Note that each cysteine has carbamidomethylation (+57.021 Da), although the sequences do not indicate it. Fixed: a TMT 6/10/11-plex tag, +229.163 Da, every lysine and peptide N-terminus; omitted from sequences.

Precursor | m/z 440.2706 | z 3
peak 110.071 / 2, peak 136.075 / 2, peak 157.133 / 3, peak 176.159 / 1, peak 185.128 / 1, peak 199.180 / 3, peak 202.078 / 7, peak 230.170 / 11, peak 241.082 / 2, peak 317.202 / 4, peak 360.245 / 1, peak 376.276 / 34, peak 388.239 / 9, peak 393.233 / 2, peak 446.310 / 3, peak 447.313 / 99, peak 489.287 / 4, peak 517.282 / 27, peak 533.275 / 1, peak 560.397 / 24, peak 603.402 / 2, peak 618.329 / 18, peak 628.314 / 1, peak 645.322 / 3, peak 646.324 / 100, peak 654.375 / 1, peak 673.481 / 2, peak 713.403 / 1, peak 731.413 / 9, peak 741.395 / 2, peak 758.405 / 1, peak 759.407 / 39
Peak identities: 376.276: y1 +K | 447.313: y2 +A | 560.397: y3 +I | 673.481: y4 +L | 317.202: b1 +S | 388.239: b2 +A | 517.282: b3 +E | 646.324: b4 +E | 759.407: b5 +L | 628.314: b4-18 | 741.395: b5-18 | 360.245: a2 | 489.287: a3 | 618.329: a4 | 731.413: a5 | 157.133: internal IA-28 | 185.128: internal IA | 230.170: tag ion
Candidates, best first:
  SAEELIAK (very strong)
Modifications: only the fixed ones
Formula: C53[13C]8H105N11[15N]2O18
Theoretical neutral mass: 1317.7910 Da
Mass error: -0.8 ppm
Share of listed intensity explained: 93%
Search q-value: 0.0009
Precursor neutral mass: 1317.790 Da
Residues whose order the peaks leave open: none

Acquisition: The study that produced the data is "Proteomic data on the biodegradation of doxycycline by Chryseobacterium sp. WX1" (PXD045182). The material is from Chryseobacterium sp. P567. Enzyme used for proteolysis: trypsin. For these measurements the instrument was Orbitrap Exploris 480 and fragmentation was done by HCD.